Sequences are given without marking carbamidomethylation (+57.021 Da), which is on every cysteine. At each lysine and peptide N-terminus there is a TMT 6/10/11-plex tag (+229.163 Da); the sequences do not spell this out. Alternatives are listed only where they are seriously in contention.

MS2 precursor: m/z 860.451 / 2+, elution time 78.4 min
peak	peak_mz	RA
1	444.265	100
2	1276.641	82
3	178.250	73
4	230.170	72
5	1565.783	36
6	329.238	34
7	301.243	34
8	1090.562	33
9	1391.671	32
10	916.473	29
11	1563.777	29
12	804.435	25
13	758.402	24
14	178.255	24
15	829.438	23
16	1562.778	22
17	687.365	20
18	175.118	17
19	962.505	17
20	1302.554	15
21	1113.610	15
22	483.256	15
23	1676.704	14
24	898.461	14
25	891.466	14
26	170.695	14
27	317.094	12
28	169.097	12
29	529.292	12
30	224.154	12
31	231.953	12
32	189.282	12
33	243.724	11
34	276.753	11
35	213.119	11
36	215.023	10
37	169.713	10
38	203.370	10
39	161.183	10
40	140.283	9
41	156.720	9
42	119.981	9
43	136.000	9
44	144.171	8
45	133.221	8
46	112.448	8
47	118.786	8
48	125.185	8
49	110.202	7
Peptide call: VDWGAASPAVQSFR (prob. 0.99)
Modifications: only the fixed ones
Chemical formula: C75[13C]4H119N20[15N]O22
Calculated monoisotopic mass: 1718.8943 Da
Matched intensity: 57%
Bonds covered: 8 of 13
Taxon: Bos taurus
Ion assignments: int PA at 169.097; y1 at 175.118; cleaved tag at 230.170; a1 at 301.243; b1 at 329.238; b2 at 444.265; int PAVQS at 483.256; b4 at 687.365; b5 at 758.402; y7 at 804.435; b6 at 829.438; y8 at 891.466; b7-H2O at 898.461; b7 at 916.473; y9 at 962.505; y11 at 1090.562; y12 at 1276.641; y13 at 1391.671

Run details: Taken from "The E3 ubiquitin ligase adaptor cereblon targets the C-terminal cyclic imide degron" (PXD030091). Species in the dataset: Homo sapiens and Bos taurus. Recorded for this sample: material: eye lens; extract: tryptic peptides, high-pH reversed-phase fraction; fraction: 4. Cleaved with trypsin. Instrument: Orbitrap Fusion Lumos, HCD.